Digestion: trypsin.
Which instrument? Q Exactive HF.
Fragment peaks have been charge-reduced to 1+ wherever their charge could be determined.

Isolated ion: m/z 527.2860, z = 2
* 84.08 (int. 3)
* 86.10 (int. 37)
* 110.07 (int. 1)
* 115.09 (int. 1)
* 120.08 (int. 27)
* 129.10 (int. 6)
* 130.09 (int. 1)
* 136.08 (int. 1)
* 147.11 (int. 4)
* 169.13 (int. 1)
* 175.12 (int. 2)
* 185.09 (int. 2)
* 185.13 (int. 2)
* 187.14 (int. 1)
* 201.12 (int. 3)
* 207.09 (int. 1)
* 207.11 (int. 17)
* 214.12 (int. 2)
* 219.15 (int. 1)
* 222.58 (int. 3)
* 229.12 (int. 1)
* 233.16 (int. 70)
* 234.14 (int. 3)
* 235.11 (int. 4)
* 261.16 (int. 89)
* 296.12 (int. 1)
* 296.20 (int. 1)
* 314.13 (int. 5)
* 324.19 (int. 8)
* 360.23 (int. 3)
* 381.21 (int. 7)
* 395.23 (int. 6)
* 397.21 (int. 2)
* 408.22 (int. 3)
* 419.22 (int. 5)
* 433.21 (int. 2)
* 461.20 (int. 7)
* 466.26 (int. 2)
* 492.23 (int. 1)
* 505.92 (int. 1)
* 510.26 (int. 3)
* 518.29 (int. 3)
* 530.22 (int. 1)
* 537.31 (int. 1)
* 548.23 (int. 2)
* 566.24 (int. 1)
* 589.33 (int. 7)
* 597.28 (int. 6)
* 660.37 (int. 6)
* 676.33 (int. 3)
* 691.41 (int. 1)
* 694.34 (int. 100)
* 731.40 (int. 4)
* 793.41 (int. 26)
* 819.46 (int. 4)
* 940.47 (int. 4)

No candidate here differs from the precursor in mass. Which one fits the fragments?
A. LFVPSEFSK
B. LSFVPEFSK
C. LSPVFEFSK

LFVPSEFSK, choice A.

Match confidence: confident, 99%
Fragment annotation: 694.34 y6, 261.16 b2, 233.16 a2, 86.10 L/I immonium, 120.08 F immonium, 793.41 y7, 207.11 internal FS-CO, 461.20 internal PSEF, 381.21 y3, 597.28 y5, 129.10 y1-H2O, 314.13 internal PSE, 940.47 y8, 235.11 internal FS, 147.11 y1, 234.14 y2, 360.23 b3, 510.26 y4, 676.33 y6-H2O, 84.08 K-NH3 immonium, 548.23 internal PSEFS, 397.21 y7 2+, 185.09 internal PS, 130.09 y1-NH3, 296.12 internal PSE-H2O